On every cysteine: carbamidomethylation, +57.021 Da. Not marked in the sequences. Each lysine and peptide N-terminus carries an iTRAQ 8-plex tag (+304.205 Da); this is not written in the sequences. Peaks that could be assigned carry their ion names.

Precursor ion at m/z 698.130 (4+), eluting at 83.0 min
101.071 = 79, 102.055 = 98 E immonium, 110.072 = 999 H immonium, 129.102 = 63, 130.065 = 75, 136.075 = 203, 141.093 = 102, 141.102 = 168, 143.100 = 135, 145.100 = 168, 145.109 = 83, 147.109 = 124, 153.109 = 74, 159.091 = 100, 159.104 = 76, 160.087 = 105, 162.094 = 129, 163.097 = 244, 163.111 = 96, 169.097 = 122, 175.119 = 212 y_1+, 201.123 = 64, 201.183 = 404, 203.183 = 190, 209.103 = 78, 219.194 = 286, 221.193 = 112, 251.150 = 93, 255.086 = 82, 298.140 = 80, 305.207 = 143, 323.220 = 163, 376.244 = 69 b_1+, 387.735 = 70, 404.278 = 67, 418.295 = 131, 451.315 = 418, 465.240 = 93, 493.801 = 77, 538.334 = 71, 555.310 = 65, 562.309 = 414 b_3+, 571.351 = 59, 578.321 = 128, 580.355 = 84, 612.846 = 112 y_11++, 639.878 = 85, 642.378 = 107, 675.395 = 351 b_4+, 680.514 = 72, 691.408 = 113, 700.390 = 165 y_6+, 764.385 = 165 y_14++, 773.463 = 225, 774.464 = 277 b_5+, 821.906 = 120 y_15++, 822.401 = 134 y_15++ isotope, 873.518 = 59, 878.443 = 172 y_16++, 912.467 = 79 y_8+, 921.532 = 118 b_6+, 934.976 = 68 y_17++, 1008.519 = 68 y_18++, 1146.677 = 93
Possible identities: {"AADIVFLIDSSEGVRPDGFAHIR": "very strong, 99%"}
Modifications: only the fixed ones | Molecular formula: C118[13C]7H197N34[15N]O37 | Calculated mass: 2788.4815 Da | Share of listed intensity explained: 38% | Cleavages seen: 12 of 22 | From protein: Collagen alpha-3(VI) chain (COL6A3, P12111) | Termini: one end was not made by the enzyme

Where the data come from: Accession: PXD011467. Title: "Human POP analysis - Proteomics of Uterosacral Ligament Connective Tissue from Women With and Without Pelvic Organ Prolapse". The sample originates from Homo sapiens. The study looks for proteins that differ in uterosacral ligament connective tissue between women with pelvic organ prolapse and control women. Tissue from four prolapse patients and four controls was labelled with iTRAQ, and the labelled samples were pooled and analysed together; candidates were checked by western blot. The sample: material: uterosacral ligament connective tissue. For digestion, trypsin was used. What were the spectra measured on? Q Exactive.